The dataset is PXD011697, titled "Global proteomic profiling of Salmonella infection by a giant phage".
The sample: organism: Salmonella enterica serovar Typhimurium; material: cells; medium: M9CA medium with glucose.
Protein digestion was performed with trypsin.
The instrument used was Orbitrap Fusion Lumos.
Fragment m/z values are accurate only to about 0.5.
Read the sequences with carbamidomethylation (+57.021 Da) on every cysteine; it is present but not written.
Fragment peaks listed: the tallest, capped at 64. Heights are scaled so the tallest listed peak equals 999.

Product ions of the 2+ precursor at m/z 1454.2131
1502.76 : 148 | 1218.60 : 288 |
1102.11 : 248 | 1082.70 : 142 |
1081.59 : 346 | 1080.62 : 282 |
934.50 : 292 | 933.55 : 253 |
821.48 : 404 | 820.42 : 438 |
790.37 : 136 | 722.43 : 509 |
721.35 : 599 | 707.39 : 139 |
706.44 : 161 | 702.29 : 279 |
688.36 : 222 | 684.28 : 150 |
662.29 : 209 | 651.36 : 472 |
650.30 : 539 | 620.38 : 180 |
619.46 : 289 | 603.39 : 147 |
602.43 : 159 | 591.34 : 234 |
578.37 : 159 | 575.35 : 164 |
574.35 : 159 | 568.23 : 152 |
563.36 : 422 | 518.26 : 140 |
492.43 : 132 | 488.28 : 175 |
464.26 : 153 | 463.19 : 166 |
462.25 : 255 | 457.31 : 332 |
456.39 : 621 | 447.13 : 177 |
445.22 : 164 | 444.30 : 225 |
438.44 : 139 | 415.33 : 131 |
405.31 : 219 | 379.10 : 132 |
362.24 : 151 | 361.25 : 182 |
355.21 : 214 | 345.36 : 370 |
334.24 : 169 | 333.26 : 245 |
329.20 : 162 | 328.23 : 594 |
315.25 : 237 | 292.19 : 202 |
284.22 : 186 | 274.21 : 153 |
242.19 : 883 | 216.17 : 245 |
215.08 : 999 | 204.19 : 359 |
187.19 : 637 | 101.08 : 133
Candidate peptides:
* TLLQYSPSSTNSQPWHFIVASTEEGK [very strong, 99%]
Modifications: none
Explained intensity: 45%
Bonds covered: 14 of 25
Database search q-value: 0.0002
Measured neutral mass: 2906.412 Da
Annotated peaks:
a2: 187.19
y2: 204.19
b2: 215.08
y3-18: 315.25
b3: 328.23
y3: 333.26
b4-18: 438.44
y4-18: 444.30
b4: 456.39
y4: 462.25
y5: 563.36
a5: 591.34
b5-17: 602.43
b5: 619.46
y6: 650.30
b6-18: 688.36
b6: 706.44
y7: 721.35
y8: 820.42
y9: 933.55
y10: 1080.62